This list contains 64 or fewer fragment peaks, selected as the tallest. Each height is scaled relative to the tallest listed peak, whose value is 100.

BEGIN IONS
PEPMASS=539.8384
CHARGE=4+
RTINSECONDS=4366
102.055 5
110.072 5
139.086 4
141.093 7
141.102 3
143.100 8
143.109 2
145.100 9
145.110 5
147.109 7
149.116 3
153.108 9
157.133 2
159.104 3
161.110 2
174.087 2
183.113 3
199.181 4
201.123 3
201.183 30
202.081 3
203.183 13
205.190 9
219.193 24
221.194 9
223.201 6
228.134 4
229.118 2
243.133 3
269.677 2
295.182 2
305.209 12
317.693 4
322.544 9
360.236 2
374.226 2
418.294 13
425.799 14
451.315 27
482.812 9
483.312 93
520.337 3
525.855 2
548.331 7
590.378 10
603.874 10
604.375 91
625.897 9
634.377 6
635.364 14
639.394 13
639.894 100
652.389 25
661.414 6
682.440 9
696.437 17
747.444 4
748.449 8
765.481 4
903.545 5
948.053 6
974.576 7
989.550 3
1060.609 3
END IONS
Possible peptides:
1. [+304.2054]-LK[+304.2054]DLEALLNSK[+304.2054] | firm, 99%
Modifications: an iTRAQ 8-plex tag on the N-terminus, an iTRAQ 8-plex tag on K2 and an iTRAQ 8-plex tag on K11; Formula: C76[13C]21H170N23[15N]3O27; Monoisotopic mass: 2155.3344 Da; Explained intensity: 63%; Protein: Prelamin-A/C (LMNA, P02545); Protein positions: 134-144
Ions assigned:
102.055: immonium E
174.087: int. NS-CO
201.123: int. DL-CO
202.081: int. NS
228.134: int. LN
229.118: int. DL
243.133: int. LE
269.677: y2(2+)
305.209: whole tag
317.693: y3-H2O(2+)
418.294: b1
425.799: b2(2+)
451.315: y1
483.312: b3(2+)
520.337: y2-H2O
548.331: int. K[+304.2054]D
604.375: b5(2+)
634.377: y3-H2O
635.364: y3-NH3
639.894: b6(2+)
652.389: y3
661.414: int. K[+304.2054]DL
696.437: b7(2+)
748.449: y4-NH3

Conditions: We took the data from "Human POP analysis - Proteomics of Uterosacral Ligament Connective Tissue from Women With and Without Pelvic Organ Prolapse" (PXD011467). Sample from Homo sapiens. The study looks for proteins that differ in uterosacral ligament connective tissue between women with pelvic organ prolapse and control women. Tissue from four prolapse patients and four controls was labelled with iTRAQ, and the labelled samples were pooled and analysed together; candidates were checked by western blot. Experimental condition: material: uterosacral ligament connective tissue. The sample was digested using trypsin. Measured on Q Exactive.